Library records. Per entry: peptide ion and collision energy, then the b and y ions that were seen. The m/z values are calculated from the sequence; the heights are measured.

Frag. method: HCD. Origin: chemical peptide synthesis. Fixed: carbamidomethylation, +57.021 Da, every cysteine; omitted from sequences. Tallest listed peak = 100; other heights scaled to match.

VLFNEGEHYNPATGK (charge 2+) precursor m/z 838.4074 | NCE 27
147.113 9 y1
204.134 37 y2
213.160 47 b2
305.182 44 y3
360.228 11 b3
376.219 8 y4
473.272 69 y5
474.271 17 b4
537.254 6 y10²⁺
587.315 23 y6
601.775 9 y11²⁺
602.275 9 b10²⁺
603.314 6 b5
650.801 5 b11²⁺
658.797 36 y12²⁺
686.320 5 b12²⁺
732.331 100 y13²⁺
750.378 25 y7
788.873 27 y14²⁺
789.378 37 b7
887.437 31 y8
926.437 16 b8
1016.480 7 y9
1073.501 42 y10
1089.500 19 b9
1202.544 17 y11
1203.543 52 b10
1316.587 16 y12
1371.633 16 b12
1472.680 6 b13

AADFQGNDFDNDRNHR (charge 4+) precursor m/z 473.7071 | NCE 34
143.081 37 b2
175.119 61 y1
258.108 64 b3
291.665 38 y4²⁺
312.178 10 y2
349.178 6 y5²⁺
405.177 21 b4
406.200 90 y6²⁺
426.221 10 y3
463.713 90 y7²⁺
533.235 4 b5
537.247 100 y8²⁺
573.237 2 b15³⁺
582.322 6 y4
590.257 3 b6
594.761 60 y9²⁺
651.782 21 y10²⁺
680.293 62 y11²⁺
744.322 9 y12²⁺
817.856 2 y13²⁺
875.370 1 y14²⁺

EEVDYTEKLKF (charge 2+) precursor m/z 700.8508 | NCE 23
166.086 36 y1
259.092 92 b2
294.181 59 y2
358.161 21 b3
407.265 15 y3
473.188 18 b4
522.274 15 y8²⁺
535.360 18 y4
571.808 67 y9²⁺
618.311 44 b10²⁺
636.330 13 y10²⁺
664.403 21 y5
765.451 51 y6
928.514 46 y7
1043.541 100 y8
1107.520 92 b9
1142.609 56 y9

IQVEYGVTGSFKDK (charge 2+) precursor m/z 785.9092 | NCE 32
147.113 10 y1
242.150 100 b2
262.140 4 y2
341.218 20 b3
390.235 7 y3
470.261 11 b4
537.303 4 y4
551.282 4 y10²⁺
615.804 2 y11²⁺
624.335 7 y5
665.338 10 y12²⁺
681.357 16 y6
729.367 7 y13²⁺
782.404 27 y7
881.473 11 y8
938.494 48 y9
1101.557 47 y10
1230.600 50 y11
1329.668 60 y12

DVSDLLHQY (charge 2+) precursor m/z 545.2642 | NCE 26
182.081 7 y1
215.103 35 b2
302.135 5 b3
310.140 3 y2
417.162 5 b4
438.217 4 y7²⁺
447.199 16 y3
530.246 4 b5
560.283 12 y4
643.330 2 b6
673.367 9 y5
780.389 1 b7
788.394 13 y6
875.426 100 y7

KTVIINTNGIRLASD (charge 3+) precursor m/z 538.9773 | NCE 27
134.045 94 y1
221.077 100 y2
230.150 4 b2
292.114 6 y3
329.218 11 b3
385.742 15 b7²⁺
405.198 4 y4
442.302 51 b4
471.274 6 b9²⁺
473.751 9 y9²⁺
555.386 57 b5
561.299 53 y5
605.867 21 b11²⁺
662.409 21 b12²⁺
669.429 45 b6
674.383 21 y6
697.928 72 b13²⁺
731.405 98 y7
741.444 36 b14²⁺
770.477 15 b7
845.448 45 y8
941.541 9 b9
946.495 15 y9

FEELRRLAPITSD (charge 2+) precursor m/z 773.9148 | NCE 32
134.045 4 y1
221.077 27 y2
277.118 21 b2
322.124 37 y3
406.161 9 b3
416.227 12 b6²⁺
508.288 23 b8²⁺
532.261 58 y5
556.814 8 b9²⁺
571.338 93 y10²⁺
603.298 14 y6
613.356 26 b10²⁺
635.859 100 y11²⁺
663.880 25 b11²⁺
675.346 11 b5
707.396 62 b12²⁺
872.484 10 y8
1015.568 12 b8

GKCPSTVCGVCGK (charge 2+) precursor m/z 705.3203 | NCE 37
147.113 6 y1
186.124 81 b2
204.134 21 y2
346.154 96 b3
364.165 82 y3
463.233 13 y4
520.255 37 y5
532.747 10 y10²⁺
603.757 11 b11²⁺
612.762 10 y11²⁺
680.285 71 y6
779.354 30 y7
880.402 23 y8
967.434 28 y9
1046.476 4 b10
1064.486 100 y10
1224.517 13 y11

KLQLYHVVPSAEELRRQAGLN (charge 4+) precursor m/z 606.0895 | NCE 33
133.061 6 y1
242.186 2 b2
392.229 76 b6²⁺
441.763 31 b7²⁺
464.278 10 y8²⁺
480.923 15 y13³⁺
483.329 2 b4
491.298 9 b8²⁺
528.799 4 y9²⁺
592.655 5 y16³⁺
593.320 3 y10²⁺
628.839 2 y11²⁺
646.392 10 b5
647.010 2 y17³⁺
672.355 7 y12²⁺
684.704 2 y18³⁺
720.881 100 y13²⁺
727.391 4 y19³⁺
765.085 8 y20³⁺
770.416 29 y14²⁺
783.451 15 b6
819.950 15 y15²⁺
882.520 2 b7
888.479 5 y16²⁺
970.011 3 y17²⁺
981.588 1 b8
1026.553 1 y18²⁺

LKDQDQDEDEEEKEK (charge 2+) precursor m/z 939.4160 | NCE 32
147.113 19 y1
242.186 77 b2
276.155 70 y2
357.213 75 b3
404.250 85 y3
485.272 20 b4
533.293 59 y4
600.299 100 b5
662.336 35 y5
697.284 7 y11²⁺
728.357 13 b6
737.794 6 b12²⁺
761.313 17 y12²⁺
791.378 58 y6
801.842 17 b13²⁺
818.826 88 y13²⁺
843.384 37 b7
866.363 57 b14²⁺
882.874 89 y14²⁺
906.405 46 y7
972.427 10 b8
1035.448 62 y8
1087.454 42 b9
1150.475 79 y9
1216.496 22 b10
1278.533 57 y10
1345.539 26 b11
1393.560 60 y11
1474.582 45 b12
1521.619 30 y12
1602.677 22 b13
1636.646 77 y13

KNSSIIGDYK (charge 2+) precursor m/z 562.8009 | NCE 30
147.113 20 y1
243.145 8 b2
310.176 100 y2
330.177 4 b3
425.203 4 y3
482.225 26 y4
530.293 10 b5
595.309 23 y5
643.377 10 b6
708.393 10 y6
795.425 15 y7
815.426 58 b8
882.457 44 y8
978.489 10 b9
996.500 70 y9

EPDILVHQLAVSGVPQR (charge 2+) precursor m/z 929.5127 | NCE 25
175.119 18 y1
400.230 94 y3
455.214 12 b4
556.320 12 y5
568.298 29 b5
596.333 29 y11²⁺
643.352 47 y6
645.867 18 y12²⁺
667.366 35 b6
702.410 12 y13²⁺
742.421 24 y7
758.952 53 y14²⁺
804.425 24 b7
813.458 29 y8
816.465 47 y15²⁺
864.991 71 y16²⁺
926.542 41 y9
932.484 18 b8
1045.568 18 b9
1054.600 53 y10
1116.605 18 b10
1191.659 100 y11
1215.673 24 b11
1290.728 41 y12
1302.705 6 b12
1403.812 12 y13
1458.795 35 b14

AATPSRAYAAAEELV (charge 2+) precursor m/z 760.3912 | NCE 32
118.086 13 y1
143.081 20 b2
231.170 46 y2
244.129 25 b3
360.213 3 y3
409.711 6 b8²⁺
445.230 25 b9²⁺
480.749 37 b10²⁺
516.267 24 b11²⁺
580.788 20 b12²⁺
584.315 7 b6
645.310 7 b13²⁺
655.352 6 b7
818.416 27 b8
889.453 45 b9
960.490 60 b10
1031.527 62 b11
1160.569 64 b12
1276.653 9 y12
1289.612 100 b13
1402.696 2 b14